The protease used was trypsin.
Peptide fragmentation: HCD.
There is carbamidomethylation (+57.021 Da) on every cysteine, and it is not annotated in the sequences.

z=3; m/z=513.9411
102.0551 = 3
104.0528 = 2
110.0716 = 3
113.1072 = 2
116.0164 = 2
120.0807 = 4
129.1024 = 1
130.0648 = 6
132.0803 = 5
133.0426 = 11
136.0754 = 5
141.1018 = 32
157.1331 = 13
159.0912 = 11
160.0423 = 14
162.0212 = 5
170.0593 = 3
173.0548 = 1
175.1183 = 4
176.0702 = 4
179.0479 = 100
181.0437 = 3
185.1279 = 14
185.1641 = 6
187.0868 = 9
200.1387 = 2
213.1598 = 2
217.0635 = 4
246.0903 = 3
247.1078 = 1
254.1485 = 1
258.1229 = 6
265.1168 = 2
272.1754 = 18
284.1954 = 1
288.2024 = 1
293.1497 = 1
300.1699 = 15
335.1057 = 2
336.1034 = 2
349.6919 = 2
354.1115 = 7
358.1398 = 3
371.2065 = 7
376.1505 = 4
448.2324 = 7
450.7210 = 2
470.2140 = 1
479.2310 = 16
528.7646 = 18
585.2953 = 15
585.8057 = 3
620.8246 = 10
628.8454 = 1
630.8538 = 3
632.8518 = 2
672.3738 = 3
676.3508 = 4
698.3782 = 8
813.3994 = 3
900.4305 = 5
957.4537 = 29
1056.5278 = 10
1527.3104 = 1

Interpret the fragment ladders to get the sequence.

Precursor record: m/z 513.9411 | charge 3+ | neutral mass 1538.801 Da.

y-ion ladder, read starting at the C-terminus, from H2O plus a proton (19.018):
y1 175.1183: +156.1005 = R
y2 288.2024: +113.0841 = L/I
y3 448.2324: +160.0300 = C(+57.02)
y4 585.2953: +137.0629 = H
y5 698.3782: +113.0829 = L/I
y6 813.3994: +115.0212 = D
y7 900.4305: +87.0311 = S
y8 957.4537: +57.0232 = G
y9 1056.5278: +99.0741 = V
The gap from the last y ion to the whole peptide (MH+) is 483.28, which corresponds to residues not identified by this step

b series from the N-terminal end, starting value H+ (1.007):
b2 300.1699: +299.1626 = a mass that would fit L/I + W
b3 371.2065: +71.0366 = A

b 371.2065 plus y 1056.5278 differs from the neutral mass plus two protons by 113.08 = L/I

Putting the steps together: [299.1626 Da]ALVGSDLHCLR. This is not a full sequence. L = Leu or Ile.

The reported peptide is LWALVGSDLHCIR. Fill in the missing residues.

The gap of 299.1626 is LW, calculated 299.163.
Total: 1538.803 Da calculated, 1538.801 Da from the precursor.

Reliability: 98%
Ions assigned: 110.07 [imm(H)], 133.04 [imm(C(cam))], 159.09 [imm(W)], 175.12 [y1], 272.18 [a2], 284.20 [internal ALV], 288.20 [y2], 293.15 [y4++], 300.17 [b2], 349.69 [y5++], 371.21 [b3], 448.23 [y3], 450.72 [y7++], 479.23 [y8++], 528.76 [y9++], 585.30 [y4], 620.82 [y11++], 698.38 [y5], 813.40 [y6], 900.43 [y7], 957.45 [y8], 1056.53 [y9]